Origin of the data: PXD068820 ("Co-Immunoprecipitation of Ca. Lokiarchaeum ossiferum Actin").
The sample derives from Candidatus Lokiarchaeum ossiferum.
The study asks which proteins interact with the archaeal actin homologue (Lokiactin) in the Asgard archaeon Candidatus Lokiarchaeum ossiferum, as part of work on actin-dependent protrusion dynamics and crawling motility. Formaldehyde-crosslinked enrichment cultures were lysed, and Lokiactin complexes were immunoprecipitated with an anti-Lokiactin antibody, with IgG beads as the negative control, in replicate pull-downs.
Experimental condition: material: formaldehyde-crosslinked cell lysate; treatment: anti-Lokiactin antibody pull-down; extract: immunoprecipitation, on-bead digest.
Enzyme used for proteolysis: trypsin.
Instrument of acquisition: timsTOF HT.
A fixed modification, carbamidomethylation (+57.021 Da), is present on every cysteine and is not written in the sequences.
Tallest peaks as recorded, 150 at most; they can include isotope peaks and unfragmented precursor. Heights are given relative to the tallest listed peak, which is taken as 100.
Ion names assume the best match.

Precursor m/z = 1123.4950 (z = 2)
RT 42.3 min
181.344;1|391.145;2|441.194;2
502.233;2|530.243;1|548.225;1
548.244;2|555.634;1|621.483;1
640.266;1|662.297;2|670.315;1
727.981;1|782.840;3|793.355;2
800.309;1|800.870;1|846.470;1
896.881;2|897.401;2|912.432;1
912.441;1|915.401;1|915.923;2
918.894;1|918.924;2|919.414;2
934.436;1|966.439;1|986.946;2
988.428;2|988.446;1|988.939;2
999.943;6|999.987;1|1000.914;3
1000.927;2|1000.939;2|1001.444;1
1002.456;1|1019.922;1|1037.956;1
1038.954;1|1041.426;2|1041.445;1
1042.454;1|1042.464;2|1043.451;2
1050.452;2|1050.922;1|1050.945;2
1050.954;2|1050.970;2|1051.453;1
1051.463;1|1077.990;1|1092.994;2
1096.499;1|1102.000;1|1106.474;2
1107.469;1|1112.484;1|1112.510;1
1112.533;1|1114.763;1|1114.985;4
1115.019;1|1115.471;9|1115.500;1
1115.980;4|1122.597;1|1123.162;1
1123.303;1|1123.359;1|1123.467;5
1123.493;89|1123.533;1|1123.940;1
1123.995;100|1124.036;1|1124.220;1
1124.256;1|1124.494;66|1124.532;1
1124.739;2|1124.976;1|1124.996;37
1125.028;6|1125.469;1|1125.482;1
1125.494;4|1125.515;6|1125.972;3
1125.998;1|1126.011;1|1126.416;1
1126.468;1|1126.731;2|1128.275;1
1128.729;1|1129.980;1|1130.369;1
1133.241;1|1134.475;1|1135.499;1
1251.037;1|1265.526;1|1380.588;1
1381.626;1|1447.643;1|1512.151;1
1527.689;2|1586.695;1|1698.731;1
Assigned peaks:
- 502.233: b5-18
- 530.243: y4-18
- 548.244: y4
- 662.297: y5
- 912.432: y7
- 966.439: y8-17
- 999.943: b17^2+
- 1041.445: b18-18^2+
- 1050.452: b18^2+
- 1050.945: b18^2+ M+1
- 1050.954: b18^2+ M+1
- 1051.453: b18^2+ M+2
- 1051.463: b18^2+ M+2
- 1106.474: a10
- 1107.469: a10 M+1
- 1112.510: y9
- 1114.985: precursor-17^2+
- 1123.493: precursor^2+
- 1123.995: precursor^2+ M+1
- 1134.475: b10
- 1380.588: y11
- 1447.643: b13
- 1698.731: b15
First choice: GDVFTCSVMHEALHNHYTQ (85%)
Chemical formula: C96H140N28O31S2; Theoretical neutral mass: 2244.9681 Da; Bond coverage: 8 of 18; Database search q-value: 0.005; Observed mass: 2244.975 Da; Peptide ends: one end was not made by the enzyme; Residues the ladder does not order: G1-V8, M9-H10, E11-A12, H16-Y17